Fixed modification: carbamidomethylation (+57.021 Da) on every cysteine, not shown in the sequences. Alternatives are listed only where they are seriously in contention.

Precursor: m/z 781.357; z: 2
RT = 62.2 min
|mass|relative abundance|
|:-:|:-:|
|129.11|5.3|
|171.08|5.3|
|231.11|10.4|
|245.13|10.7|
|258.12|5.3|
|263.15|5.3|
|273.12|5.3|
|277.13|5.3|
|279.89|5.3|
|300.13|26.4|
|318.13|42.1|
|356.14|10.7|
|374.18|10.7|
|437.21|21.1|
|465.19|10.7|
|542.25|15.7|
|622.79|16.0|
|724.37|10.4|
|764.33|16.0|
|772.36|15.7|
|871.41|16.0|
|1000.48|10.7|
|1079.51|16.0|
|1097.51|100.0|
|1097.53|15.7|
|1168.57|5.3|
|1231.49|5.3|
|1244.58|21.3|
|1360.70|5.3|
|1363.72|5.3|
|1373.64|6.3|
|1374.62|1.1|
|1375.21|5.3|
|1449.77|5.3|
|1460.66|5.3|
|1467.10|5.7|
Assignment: TSEFPEFFSDLDK
P(correct): 99%
PTMs: none
Theoretical neutral mass: 1560.6984 Da
Bonds covered: 7 of 12
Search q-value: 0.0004
Residues the ladder does not order: F8-K13
Fragment ions: 129.11 (y1-H2O), 171.08 (b2-H2O), 245.13 (internal-FP), 300.13 (b3-H2O), 318.13 (b3), 465.19 (b4), 622.79 (y10++), 724.37 (y6), 772.36 (parent-H2O++), 871.41 (y7), 1000.48 (y8), 1079.51 (y9-H2O), 1097.51 (y9), 1244.58 (y10), 1373.64 (y11), 1374.62 (y11 13C), 1460.66 (y12)

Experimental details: The protein sample was treated with trypsin for digestion.